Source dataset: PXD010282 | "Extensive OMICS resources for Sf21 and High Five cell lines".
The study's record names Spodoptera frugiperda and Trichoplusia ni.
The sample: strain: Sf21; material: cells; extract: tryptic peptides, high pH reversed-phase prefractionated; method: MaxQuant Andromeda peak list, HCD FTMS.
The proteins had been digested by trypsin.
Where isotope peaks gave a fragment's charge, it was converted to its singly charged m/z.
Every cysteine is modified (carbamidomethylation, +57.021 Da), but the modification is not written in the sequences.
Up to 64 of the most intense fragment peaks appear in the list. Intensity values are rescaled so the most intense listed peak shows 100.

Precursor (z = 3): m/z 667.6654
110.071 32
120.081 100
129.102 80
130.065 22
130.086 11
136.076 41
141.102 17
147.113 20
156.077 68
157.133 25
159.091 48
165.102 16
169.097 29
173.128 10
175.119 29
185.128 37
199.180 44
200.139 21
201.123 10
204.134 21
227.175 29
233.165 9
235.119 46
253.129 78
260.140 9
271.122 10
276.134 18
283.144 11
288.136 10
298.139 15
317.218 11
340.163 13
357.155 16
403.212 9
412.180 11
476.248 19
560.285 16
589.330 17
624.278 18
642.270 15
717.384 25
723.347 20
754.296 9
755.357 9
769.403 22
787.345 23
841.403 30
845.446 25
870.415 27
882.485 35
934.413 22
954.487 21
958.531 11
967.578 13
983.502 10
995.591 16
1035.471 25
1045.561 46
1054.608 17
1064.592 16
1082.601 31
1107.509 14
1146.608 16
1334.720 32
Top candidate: AKPAENTEIIFYCM(+15.99)IGK (confidence 99%)
Elemental formula: C89H141N21O27S2; Precursor error: -0.2 ppm; Bonds covered: 9 of 16; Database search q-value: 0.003; Order taken from the database: A1-K2, P3-E8, C13-M14
Interpreted peaks:
ion	m/z
immonium F	120.081
y1-H2O	129.102
immonium Y	136.076
b8	841.403
y7-CH4SO	870.415
y6	787.345
y7	934.413
y2	204.134
b9	954.487
b2	200.139
y1	147.113
y6-CH4SO	723.347
y5	624.278
y5-CH4SO	560.285
internal PAE	298.139
internal PAENTE	642.270
internal PAEN	412.180
y1-NH3	130.086
y3	317.218
y8-CH4SO	983.502